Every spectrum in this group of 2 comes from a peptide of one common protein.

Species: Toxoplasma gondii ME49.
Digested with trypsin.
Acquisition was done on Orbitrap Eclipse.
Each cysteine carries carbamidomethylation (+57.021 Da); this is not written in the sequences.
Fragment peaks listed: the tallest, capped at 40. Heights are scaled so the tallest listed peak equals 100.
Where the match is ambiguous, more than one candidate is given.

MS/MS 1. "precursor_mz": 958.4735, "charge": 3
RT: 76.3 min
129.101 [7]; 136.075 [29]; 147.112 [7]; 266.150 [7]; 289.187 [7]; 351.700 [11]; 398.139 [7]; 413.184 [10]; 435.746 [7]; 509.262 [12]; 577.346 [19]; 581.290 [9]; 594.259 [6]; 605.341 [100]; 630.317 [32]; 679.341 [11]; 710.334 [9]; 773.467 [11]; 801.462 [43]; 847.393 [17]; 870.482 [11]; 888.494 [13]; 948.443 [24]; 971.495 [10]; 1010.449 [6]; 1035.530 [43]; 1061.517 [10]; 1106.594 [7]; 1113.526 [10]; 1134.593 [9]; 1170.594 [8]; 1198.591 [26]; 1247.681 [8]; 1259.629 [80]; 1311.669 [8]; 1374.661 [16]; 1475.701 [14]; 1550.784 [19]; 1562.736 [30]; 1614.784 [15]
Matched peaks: {"y1": 147.112, "y3": 289.187, "y5": 581.290, "y6": 710.334, "y7": 847.393, "y8": 948.443, "y9": 1061.517, "y11": 1259.629, "y11^2": 630.317, "y12": 1374.661, "y13": 1475.701, "y14": 1562.736, "b5": 605.341, "b6^2": 351.700, "b7": 801.462, "b8": 888.494, "b9": 1035.530, "b10": 1198.591, "b11": 1311.669, "b14": 1614.784, "y1-H2O": 129.101, "b8-H2O": 870.482, "b8-H2O^2": 435.746, "b9-H2O^2": 509.262, "b10-CH4SO": 1134.593, "b11-CH4SO": 1247.681, "b14-CH4SO": 1550.784, "a5": 577.346, "a7": 773.467, "a10": 1170.594, "int(SM[+15.9949]Y)": 398.139, "int(PVSM[+15.9949]Y)": 594.259, "int(PTLTHE)": 679.341, "imm. Y": 136.075}
Rank 1: RATYIPVSM[+15.9949]YLSTDPTLTHEYEAAK, very strong

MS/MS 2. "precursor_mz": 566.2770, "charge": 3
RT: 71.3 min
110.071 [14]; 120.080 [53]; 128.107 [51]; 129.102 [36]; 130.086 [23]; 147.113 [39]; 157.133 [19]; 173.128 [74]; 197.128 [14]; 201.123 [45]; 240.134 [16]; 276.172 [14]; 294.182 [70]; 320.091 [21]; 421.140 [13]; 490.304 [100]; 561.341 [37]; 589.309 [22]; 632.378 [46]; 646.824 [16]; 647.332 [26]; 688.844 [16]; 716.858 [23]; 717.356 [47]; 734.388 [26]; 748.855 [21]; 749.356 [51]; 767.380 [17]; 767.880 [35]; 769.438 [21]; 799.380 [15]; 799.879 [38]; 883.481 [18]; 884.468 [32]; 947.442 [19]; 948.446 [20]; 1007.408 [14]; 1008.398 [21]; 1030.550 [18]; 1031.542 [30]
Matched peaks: {"y1": 147.113, "y2": 294.182, "y3^2": 197.128, "y4": 490.304, "y5": 561.341, "y6": 632.378, "y7": 769.438, "y8": 883.481, "y9": 1030.550, "y10^2": 589.309, "y11^2": 646.824, "y13^2": 748.855, "y14^2": 799.380, "b2": 201.123, "y1-H2O": 129.102, "y1-NH3": 130.086, "y2-H2O": 276.172, "y13-CH4SO^2": 716.858, "y14-CH4SO^2": 767.380, "b3-H2O": 240.134, "a2": 173.128, "int(GM[+15.9949]D)": 320.091, "int(TGM[+15.9949]D)": 421.140, "imm. H": 110.071, "imm. F": 120.080}
Rank 1: VTGM[+15.9949]DFFNHAAPVFK, very strong

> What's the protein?
Dense granule protein GRA12 (GRA12, S8GHD8).

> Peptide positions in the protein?
VTGMDFFNHAAPVFK (333-347), RATYIPVSMYLSTDPTLTHEYEAAK (358-382).

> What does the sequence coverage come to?
9% coverage, from 40 of 436 residues.